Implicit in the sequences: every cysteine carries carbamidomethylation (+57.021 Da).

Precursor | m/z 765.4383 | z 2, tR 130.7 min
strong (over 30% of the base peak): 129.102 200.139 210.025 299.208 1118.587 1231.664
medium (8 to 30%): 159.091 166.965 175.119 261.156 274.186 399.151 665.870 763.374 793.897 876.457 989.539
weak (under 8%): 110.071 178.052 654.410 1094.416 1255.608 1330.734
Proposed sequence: AKVIELIKNEMGGK - confident
Precursor mass error: -1.7 ppm
Intensity explained: 66%
Bond coverage: 7 of 13
Protein: Enoyl-[acyl-carrier-protein] reductase [NADH] (fabV, Q88E33)
Protein positions: 120-133
Taxon: Pseudomonas putida
Neutral mass: 1528.862 Da
Residues the ladder does not order: A1-K2, K8-M11, G12-K14
What each peak is: 129.102 y1-H2O+, 200.139 b2+, 1118.587 y10+, 1231.664 y11+, 299.208 b3+, 989.539 y9+, 763.374 y7+, 876.457 y8+, 665.870 y12++, 261.156 y3+, 654.410 b6+, 1330.734 y12+

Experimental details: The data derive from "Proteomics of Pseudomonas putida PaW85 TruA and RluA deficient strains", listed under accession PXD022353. The sample comes from Pseudomonas putida KT2440. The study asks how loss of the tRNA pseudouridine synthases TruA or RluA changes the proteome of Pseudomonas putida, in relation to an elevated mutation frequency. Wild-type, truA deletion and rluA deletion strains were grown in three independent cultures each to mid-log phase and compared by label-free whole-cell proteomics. Sample conditions: strain: PaW85 (KT2440 isogenic); material: whole cells; genotype: wild type; medium: M9 glucose + casamino acids; time: mid-log phase. Peptides were produced with trypsin as the protease. Mass spectrometer: LTQ Orbitrap XL.